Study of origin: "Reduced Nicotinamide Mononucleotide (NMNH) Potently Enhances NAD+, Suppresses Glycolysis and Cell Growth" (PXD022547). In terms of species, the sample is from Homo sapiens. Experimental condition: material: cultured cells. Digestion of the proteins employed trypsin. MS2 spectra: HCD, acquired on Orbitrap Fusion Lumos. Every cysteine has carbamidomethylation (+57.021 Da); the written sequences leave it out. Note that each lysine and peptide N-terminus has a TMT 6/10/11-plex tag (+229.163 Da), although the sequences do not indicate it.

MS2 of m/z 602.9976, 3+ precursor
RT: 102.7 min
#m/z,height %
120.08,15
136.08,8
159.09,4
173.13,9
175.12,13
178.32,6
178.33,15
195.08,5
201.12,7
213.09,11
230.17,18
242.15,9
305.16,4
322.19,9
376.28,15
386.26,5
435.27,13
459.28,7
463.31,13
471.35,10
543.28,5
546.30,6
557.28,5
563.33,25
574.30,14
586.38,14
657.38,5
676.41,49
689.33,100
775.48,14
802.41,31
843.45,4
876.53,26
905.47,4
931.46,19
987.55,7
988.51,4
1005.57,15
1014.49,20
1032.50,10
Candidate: TQDDIETVLQLFR - secure
Mass error: -0.9 ppm
Explained intensity: 78%
Backbone bonds with an ion: 11 of 12
Precursor neutral mass: 1805.971 Da
Order taken from the database: T1-Q2
Matched peaks: y1 = 175.12, y2 = 322.19, y3 = 435.27, y4 = 563.33, y5 = 676.41, y6 = 775.48, y7 = 876.53, y8 = 1005.57, b2 = 459.28, b3 = 574.30, b4 = 689.33, b5 = 802.41, b6 = 931.46, b7 = 1032.50, y2-NH3 = 305.16, y8-H2O = 987.55, b3-NH3 = 557.28, b7-H2O = 1014.49, a3 = 546.30, internal-TV-CO = 173.13, internal-TV = 201.12, internal-LQ = 242.15, immonium F = 120.08, whole tag = 230.17